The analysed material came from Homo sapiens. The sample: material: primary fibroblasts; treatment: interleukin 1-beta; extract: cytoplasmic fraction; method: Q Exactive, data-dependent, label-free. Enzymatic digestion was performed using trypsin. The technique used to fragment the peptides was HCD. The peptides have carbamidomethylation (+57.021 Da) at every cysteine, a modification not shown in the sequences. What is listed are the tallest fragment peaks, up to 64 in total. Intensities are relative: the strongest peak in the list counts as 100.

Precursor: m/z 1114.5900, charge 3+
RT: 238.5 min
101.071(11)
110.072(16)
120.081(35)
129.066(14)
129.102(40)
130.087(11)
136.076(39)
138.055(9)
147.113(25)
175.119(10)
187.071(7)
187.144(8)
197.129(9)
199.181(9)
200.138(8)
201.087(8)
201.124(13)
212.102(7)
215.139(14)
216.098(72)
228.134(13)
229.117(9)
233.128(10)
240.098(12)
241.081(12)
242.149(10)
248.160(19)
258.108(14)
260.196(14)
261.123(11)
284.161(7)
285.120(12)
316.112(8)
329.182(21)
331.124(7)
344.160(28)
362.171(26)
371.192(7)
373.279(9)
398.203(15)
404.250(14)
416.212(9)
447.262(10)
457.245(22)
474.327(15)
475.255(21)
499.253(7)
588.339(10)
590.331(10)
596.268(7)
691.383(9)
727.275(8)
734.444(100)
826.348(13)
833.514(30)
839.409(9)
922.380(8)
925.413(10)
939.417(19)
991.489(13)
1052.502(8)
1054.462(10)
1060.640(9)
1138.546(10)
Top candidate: TNLSTVSDCVHQVVELLQEQNIVPYTIIK via the M+1 peak
Match confidence: 90%
Modifications: only the fixed ones; Formula: C147H242N38O48S; Calculated monoisotopic mass: 3339.7384 Da; Intensity explained: 54%; Bonds covered: 10 of 28
Ions assigned:
101.071(11) <imm(Q)>
110.072(16) <imm(H)>
120.081(35) <n/a>
129.066(14) <n/a>
129.102(40) <y1-H2O+>
130.087(11) <y1-NH3+>
136.076(39) <imm(Y)>
138.055(9) <n/a>
147.113(25) <y1+>
175.119(10) <n/a>
187.071(7) <n/a>
187.144(8) <y3++>
197.129(9) <n/a>
199.181(9) <n/a>
200.138(8) <n/a>
201.087(8) <n/a>
201.124(13) <n/a>
212.102(7) <n/a>
215.139(14) <n/a>
216.098(72) <b2+>
228.134(13) <n/a>
229.117(9) <n/a>
233.128(10) <n/a>
240.098(12) <n/a>
241.081(12) <n/a>
242.149(10) <n/a>
248.160(19) <n/a>
258.108(14) <n/a>
260.196(14) <y2+>
261.123(11) <n/a>
284.161(7) <n/a>
285.120(12) <n/a>
316.112(8) <n/a>
329.182(21) <b3+>
331.124(7) <n/a>
344.160(28) <internal-PYT-H2O>
362.171(26) <internal-PYT>
371.192(7) <internal-LQE>
373.279(9) <y3+>
398.203(15) <b4-H2O+>
404.250(14) <n/a>
416.212(9) <b4+>
447.262(10) <n/a>
457.245(22) <n/a>
474.327(15) <y4+>
475.255(21) <internal-PYTI>
499.253(7) <b5-H2O+>
588.339(10) <internal-PYTII>
590.331(10) <n/a>
596.268(7) <n/a>
691.383(9) <n/a>
727.275(8) <n/a>
734.444(100) <y6+>
826.348(13) <n/a>
833.514(30) <y7+>
839.409(9) <n/a>
922.380(8) <n/a>
925.413(10) <n/a>
939.417(19) <n/a>
991.489(13) <n/a>
1052.502(8) <n/a>
1054.462(10) <n/a>
1060.640(9) <y9+>
1138.546(10) <n/a>